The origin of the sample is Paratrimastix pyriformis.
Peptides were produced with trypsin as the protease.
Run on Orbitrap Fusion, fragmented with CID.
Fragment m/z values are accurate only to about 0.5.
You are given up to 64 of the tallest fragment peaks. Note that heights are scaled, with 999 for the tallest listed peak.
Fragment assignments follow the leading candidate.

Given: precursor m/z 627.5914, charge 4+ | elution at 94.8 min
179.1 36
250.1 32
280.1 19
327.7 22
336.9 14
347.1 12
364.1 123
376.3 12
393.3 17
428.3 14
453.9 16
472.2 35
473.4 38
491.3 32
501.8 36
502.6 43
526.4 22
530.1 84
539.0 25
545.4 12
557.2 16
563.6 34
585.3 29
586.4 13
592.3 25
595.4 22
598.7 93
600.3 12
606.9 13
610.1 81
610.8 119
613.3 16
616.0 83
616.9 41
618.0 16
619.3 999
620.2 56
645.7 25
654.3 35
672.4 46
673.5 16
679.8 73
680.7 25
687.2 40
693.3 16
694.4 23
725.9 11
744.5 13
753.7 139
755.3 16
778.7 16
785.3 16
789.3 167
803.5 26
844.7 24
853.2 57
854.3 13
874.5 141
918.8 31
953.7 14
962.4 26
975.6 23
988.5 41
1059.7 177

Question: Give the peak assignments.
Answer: 473.4 [y6²⁺]; 530.1 [y7²⁺]; 598.7 [y8²⁺]; 679.8 [y9²⁺]; 753.7 [y10²⁺]; 789.3 [y11²⁺]; 918.8 [y13²⁺]; 472.2 [b2]; 585.3 [b3]; 672.4 [b4]; 803.5 [b5]; 654.3 [b4-H2O]; 586.4 [b3 M+1]; 673.5 [b4 M+1]

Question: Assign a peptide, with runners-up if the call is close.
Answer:
1. (tmt)-NQLSMQAFYHLC(cam)K(tmt)PGVR: 99%